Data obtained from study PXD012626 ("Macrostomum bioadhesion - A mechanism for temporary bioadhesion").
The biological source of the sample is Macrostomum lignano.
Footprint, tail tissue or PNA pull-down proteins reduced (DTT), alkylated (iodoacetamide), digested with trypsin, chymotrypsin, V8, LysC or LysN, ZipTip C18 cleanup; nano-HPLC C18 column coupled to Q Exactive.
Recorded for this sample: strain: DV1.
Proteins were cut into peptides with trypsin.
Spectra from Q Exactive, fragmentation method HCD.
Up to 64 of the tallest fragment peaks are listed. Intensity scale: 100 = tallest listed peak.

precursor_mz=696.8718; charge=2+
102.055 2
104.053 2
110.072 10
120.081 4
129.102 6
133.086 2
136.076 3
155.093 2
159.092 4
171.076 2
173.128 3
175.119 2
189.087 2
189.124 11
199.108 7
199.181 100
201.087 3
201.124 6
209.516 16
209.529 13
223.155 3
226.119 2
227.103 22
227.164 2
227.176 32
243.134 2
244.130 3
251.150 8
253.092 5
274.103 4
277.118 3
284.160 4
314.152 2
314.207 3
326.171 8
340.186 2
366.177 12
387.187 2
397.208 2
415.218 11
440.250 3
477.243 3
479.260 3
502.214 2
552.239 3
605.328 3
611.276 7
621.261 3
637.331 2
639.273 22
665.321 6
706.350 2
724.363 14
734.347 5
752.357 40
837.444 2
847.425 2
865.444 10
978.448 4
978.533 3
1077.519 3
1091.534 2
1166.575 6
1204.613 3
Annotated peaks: 189.12 = y2, 415.22 = y4, 1166.58 = y11, 227.18 = b2, 314.21 = b3, 865.44 = b8, 978.53 = b9, 1204.61 = b11, 397.21 = y4-H2O, 847.43 = b8-H2O, 199.18 = a2, 837.44 = a8, 274.10 = SGE internal, 326.17 = PEV internal, 340.19 = LPE internal, 366.18 = LDH internal, 387.19 = LSGE internal, 477.24 = HLPE internal, 479.26 = LDHL internal, 102.06 = imm. E, 110.07 = imm. H
Peptide call: ILSGELDHLPEVA (confidence 0.50)